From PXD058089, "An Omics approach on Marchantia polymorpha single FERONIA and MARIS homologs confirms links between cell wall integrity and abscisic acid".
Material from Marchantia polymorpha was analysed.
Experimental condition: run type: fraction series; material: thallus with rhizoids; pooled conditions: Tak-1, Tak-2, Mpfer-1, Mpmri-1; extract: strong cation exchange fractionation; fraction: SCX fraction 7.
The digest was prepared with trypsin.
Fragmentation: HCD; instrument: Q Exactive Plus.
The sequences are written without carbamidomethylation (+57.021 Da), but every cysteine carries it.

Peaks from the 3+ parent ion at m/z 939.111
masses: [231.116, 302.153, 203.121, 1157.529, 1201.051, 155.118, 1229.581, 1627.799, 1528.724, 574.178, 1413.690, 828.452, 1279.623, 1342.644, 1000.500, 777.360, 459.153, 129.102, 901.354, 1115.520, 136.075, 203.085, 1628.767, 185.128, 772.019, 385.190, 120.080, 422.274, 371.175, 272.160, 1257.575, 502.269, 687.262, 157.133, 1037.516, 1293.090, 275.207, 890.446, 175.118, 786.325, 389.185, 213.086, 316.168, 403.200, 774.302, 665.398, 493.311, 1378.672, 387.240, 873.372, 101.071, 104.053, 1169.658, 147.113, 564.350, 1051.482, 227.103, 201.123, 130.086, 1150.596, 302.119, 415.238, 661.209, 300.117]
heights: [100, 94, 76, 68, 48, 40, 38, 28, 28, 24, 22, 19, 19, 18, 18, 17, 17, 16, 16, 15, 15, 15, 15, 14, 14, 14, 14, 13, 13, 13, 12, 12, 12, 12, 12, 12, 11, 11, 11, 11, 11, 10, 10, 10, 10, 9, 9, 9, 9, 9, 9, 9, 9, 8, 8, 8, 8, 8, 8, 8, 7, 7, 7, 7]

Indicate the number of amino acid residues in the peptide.
A total of 26 residues.

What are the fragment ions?
147.113 → y1
275.207 → y2
422.274 → y3
493.311 → y4
564.350 → y5
665.398 → y6
828.452 → y7
1000.500 → y9
1115.520 → y10
1229.581 → y11
1342.644 → y12
1413.690 → y13
1528.724 → y14
1627.799 → y15
1051.482 → y19 2+
1157.529 → y21 2+
1201.051 → y22 2+
1257.575 → y23 2+
1293.090 → y24 2+
231.116 → b2
302.153 → b3
415.238 → b4
502.269 → b5
129.102 → y1-H2O
130.086 → y1-NH3
203.121 → a2
387.240 → a4
157.133 → int(AL-CO)
185.128 → int(AL)
201.123 → int(LS)
203.085 → int(MA)
213.086 → int(PD)
272.160 → int(ALS)
300.117 → int(SPD)
316.168 → int(MAL)
403.200 → int(MALS)
459.153 → int(PDMD)
574.178 → int(PDMDD)
687.262 → int(PDMDDI)
104.053 → imm(M)
120.080 → imm(F)
136.075 → imm(Y)

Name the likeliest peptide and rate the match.
1. VMALSPDMDDIVDAINDGDYTAAFKK	99%

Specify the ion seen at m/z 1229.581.
You are looking at y11 at m/z 1229.581, which corresponds to the last 11 residues (NDGDYTAAFKK), charge 1+.

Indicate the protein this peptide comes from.
Serine aminopeptidase S33 domain-containing protein (AXG93_3137s1070, A0A176W3S4), residues 271 to 296.

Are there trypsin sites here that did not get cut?
The enzyme failed to cut after K25, giving a count of 1.

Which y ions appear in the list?
y1, y2, y3, y4, y5, y6, y7, y9, y10, y11, y12, y13, y14, y15, y19, y21, y22, y23 and y24.